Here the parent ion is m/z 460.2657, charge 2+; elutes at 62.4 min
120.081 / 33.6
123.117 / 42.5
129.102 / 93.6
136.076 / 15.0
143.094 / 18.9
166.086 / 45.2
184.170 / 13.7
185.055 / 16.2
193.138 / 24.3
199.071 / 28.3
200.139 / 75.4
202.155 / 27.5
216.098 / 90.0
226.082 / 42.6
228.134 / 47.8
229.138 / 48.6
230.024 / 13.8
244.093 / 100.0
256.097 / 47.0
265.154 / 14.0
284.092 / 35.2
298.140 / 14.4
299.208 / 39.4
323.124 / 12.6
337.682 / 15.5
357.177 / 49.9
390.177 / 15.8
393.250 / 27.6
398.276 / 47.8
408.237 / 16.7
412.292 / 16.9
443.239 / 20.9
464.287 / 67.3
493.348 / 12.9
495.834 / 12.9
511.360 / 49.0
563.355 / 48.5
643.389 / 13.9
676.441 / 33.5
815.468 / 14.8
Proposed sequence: NELVAKVF (near certain)
PTMs: none | Elemental formula: C43H70N10O12 | Calculated mass: 918.5175 Da | Cleavages seen: 6 of 7 | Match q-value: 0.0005 | Neutral mass: 918.517 Da | Order not fixed by the main ion series: N1-E2
Peaks accounted for:
244.093	b2
216.098	a2
464.287	y4
357.177	b3
563.355	y5
398.276	internal VAKV
166.086	y1
226.082	b2-H2O
299.208	internal VAK
120.081	immonium F
676.441	y6
393.250	y3
412.292	internal LVAK
265.154	y2

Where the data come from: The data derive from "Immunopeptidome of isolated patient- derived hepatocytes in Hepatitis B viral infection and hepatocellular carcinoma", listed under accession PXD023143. The sample originates from Homo sapiens. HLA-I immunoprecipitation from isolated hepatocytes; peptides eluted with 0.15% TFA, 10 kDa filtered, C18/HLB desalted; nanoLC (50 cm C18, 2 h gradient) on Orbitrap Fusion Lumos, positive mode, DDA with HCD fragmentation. Conditions of this sample: extract: HLA-I bound peptides (immunoprecipitation). The peptides were analyzed without enzymatic digestion. The measurements used Orbitrap Fusion Lumos as the mass spectrometer and HCD for fragmentation.